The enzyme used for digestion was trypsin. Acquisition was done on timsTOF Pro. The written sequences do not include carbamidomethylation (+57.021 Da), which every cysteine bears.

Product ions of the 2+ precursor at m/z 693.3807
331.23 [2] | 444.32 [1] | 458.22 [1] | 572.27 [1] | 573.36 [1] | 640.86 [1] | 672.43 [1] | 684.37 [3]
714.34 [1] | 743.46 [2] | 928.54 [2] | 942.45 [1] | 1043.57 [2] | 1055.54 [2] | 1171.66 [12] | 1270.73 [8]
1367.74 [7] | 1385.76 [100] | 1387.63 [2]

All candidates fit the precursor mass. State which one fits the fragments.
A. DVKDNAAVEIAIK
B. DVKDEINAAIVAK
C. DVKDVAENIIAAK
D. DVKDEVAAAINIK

Chosen: A (DVKDNAAVEIAIK). b and y ions matched to peaks: 14 for A, 5 for B, 5 for C and 5 for D.

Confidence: secure, 99%
Annotation: 331.23 is y3, 444.32 is y4, 458.22 is b4, 572.27 is b5, 573.36 is y5, 672.43 is y6, 684.37 is prec-H2O^2+, 714.34 is b7, 743.46 is y7, 928.54 is y9, 942.45 is b9, 1043.57 is y10, 1055.54 is b10, 1171.66 is y11, 1270.73 is y12, 1385.76 is prec